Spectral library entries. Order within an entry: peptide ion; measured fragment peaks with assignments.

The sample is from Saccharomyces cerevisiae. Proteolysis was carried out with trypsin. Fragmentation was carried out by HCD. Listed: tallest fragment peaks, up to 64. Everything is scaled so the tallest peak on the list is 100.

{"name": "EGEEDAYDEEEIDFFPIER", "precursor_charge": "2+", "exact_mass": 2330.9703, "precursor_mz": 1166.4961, "peaks": [[102.056, 18, "a1"], [138.387, 19], [175.119, 36, "y1"], [187.071, 20, "b2"], [351.230, 15], [360.320, 19], [514.298, 100, "y4"], [542.174, 29, "b5-H2O"], [613.211, 29, "b6-H2O"], [661.367, 22, "y5"], [808.441, 40, "y6"], [923.469, 48, "y7"], [1036.552, 37, "y8"], [1100.631, 25], [1101.622, 81], [1294.633, 22, "y10"], [1423.688, 27, "y11"], [1516.778, 40], [1538.723, 55, "y12"], [1701.788, 30, "y13"]]}
P(correct): 0.99

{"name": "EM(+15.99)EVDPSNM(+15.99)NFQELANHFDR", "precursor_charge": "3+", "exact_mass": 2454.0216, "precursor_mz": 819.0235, "peaks": [[101.071, 3, "Q immonium"], [102.055, 4, "a1"], [105.853, 4], [105.862, 4], [110.072, 9, "H immonium"], [120.082, 12, "F immonium"], [129.103, 100], [130.087, 3], [136.076, 11], [147.114, 7], [157.135, 5], [167.082, 5], [169.135, 5], [175.120, 11, "y1"], [185.093, 7], [195.078, 7], [197.129, 6], [213.089, 7, "b2-CH4SO"], [221.130, 6], [259.077, 22, "b2-H2O"], [277.086, 7, "b2"], [287.152, 3], [299.134, 3, "internal PSN"], [324.122, 8], [335.192, 4], [388.119, 15, "b3-H2O"], [392.811, 3], [406.127, 5, "b3"], [459.197, 4], [591.327, 12], [627.303, 5], [663.840, 12], [688.318, 8, "y5"], [727.885, 22], [740.386, 5], [759.360, 12, "y6"], [811.404, 6], [855.401, 6, "y7-NH3"], [872.440, 9, "y7"], [886.418, 12, "y15-CH4SO++"], [909.896, 5, "y15-NH3++"], [918.416, 13, "y15++"], [927.525, 5], [928.544, 5], [967.441, 6], [972.437, 5], [983.483, 8, "y8-H2O"], [991.121, 4], [992.473, 4], [1001.476, 6, "y8"], [1129.556, 6, "y9"], [1130.545, 20], [1229.616, 6], [1276.624, 6, "y10"], [1281.546, 5], [1308.680, 4], [1326.663, 96], [1390.700, 4]]}
P(correct): 0.90

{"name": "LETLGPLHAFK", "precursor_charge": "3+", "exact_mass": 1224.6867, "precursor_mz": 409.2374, "peaks": [[102.055, 18, "E immonium"], [110.072, 19, "H immonium"], [120.081, 100, "F immonium"], [127.087, 9], [129.103, 32, "y1-H2O"], [129.113, 6], [130.087, 12, "y1-NH3"], [132.102, 28], [136.076, 52], [141.113, 6], [143.117, 7], [147.113, 26, "y1"], [173.130, 15], [175.119, 23], [187.145, 80], [201.124, 9], [203.102, 7], [205.532, 7], [211.146, 6], [212.176, 9], [213.090, 7], [215.140, 60, "a2"], [217.134, 10], [231.113, 26], [239.132, 7], [243.135, 23, "b2"], [249.124, 37], [259.108, 9], [277.118, 9], [294.182, 10, "y2"], [354.213, 13], [356.711, 10, "y6++"], [367.275, 29], [385.222, 25, "y7++"], [405.225, 8, "internal GPLH"], [476.264, 20], [502.274, 15, "y4"], [508.265, 9], [547.665, 6], [556.270, 11], [602.363, 22], [615.362, 9, "y5"], [616.376, 15], [623.334, 7], [633.324, 8], [637.317, 9], [669.348, 8], [702.387, 6], [712.414, 11, "y6"], [715.440, 8], [734.369, 11], [769.436, 55, "y7"], [776.378, 7], [816.492, 14]]}
P(correct): 0.99

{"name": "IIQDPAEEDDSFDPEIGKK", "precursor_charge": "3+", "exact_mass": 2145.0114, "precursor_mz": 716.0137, "peaks": [[101.072, 21, "Q immonium"], [102.055, 15, "E immonium"], [105.601, 6], [110.072, 9], [120.082, 18, "F immonium"], [129.066, 7], [129.103, 25, "y1-H2O"], [130.087, 11, "y1-NH3"], [136.076, 33], [141.103, 9, "internal PA-CO"], [147.113, 16, "y1"], [157.062, 7], [169.097, 11, "internal PA"], [173.129, 19], [175.119, 8], [186.126, 13, "internal GK"], [199.181, 100, "a2"], [201.124, 15], [216.099, 10, "internal QD-CO"], [227.068, 9, "internal ED-H2O"], [227.104, 8, "internal PE"], [227.177, 21, "b2"], [244.094, 17, "internal QD"], [245.078, 9, "internal ED"], [261.159, 7], [284.125, 8, "internal DPA"], [298.141, 9, "internal PAE"], [324.119, 10], [332.229, 14, "y3"], [336.213, 11, "y6++"], [343.163, 12], [357.175, 7], [395.161, 8], [399.117, 7], [413.173, 10], [417.124, 10], [427.185, 6, "internal PAEE"], [445.319, 14, "y4"], [524.202, 8], [525.299, 7], [542.211, 11, "internal PAEED"], [560.309, 8], [568.771, 7], [623.299, 10], [657.237, 11, "internal PAEEDD"], [671.412, 100, "y6"], [689.353, 9], [690.342, 7], [699.371, 9], [786.440, 13, "y7"], [790.358, 15, "y14++"], [837.410, 10], [838.891, 37, "y15++"], [896.402, 8, "y16++"], [902.465, 24], [903.455, 11], [933.501, 8, "y8"], [951.921, 9, "y17-NH3++"], [999.484, 9], [1006.380, 13], [1020.534, 15, "y9"], [1135.578, 10, "y10"], [1250.604, 19, "y11"], [1379.664, 9, "y12"]]}
P(correct): 0.99

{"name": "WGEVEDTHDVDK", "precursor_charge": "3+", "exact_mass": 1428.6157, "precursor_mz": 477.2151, "peaks": [[101.071, 11], [102.056, 26, "E immonium"], [104.053, 12], [110.072, 46, "H immonium"], [120.082, 11], [129.103, 68, "y1-H2O"], [130.066, 19], [130.087, 36, "y1-NH3"], [131.082, 65], [132.082, 22], [136.076, 76], [147.114, 53, "y1"], [153.066, 9], [157.135, 10], [159.077, 41], [159.093, 84, "W immonium"], [170.061, 100], [170.093, 48], [175.120, 12], [187.072, 27], [201.125, 23], [218.096, 37], [221.086, 9], [227.081, 9], [227.105, 15], [246.091, 22], [262.142, 11, "y2"], [265.121, 16], [283.077, 10], [293.115, 13], [318.178, 12], [356.126, 19], [357.676, 12, "y6++"], [358.184, 10], [361.210, 11, "y3"], [390.166, 12], [391.173, 16], [402.968, 21], [409.244, 13], [440.289, 19], [441.803, 66], [459.815, 91], [471.537, 9, "precursor-NH3+++"], [495.837, 9], [504.289, 73], [529.248, 12, "y9++"], [579.299, 9], [598.212, 11], [613.295, 15, "y5"], [615.321, 9], [633.331, 12], [635.347, 39], [636.345, 56], [677.332, 14], [697.285, 11], [706.384, 24], [707.384, 40], [714.368, 9], [732.400, 15], [796.388, 34], [829.383, 19, "y7"], [940.403, 9, "y8-H2O"], [958.419, 22, "y8"], [1057.493, 11, "y9"]]}
P(correct): 0.99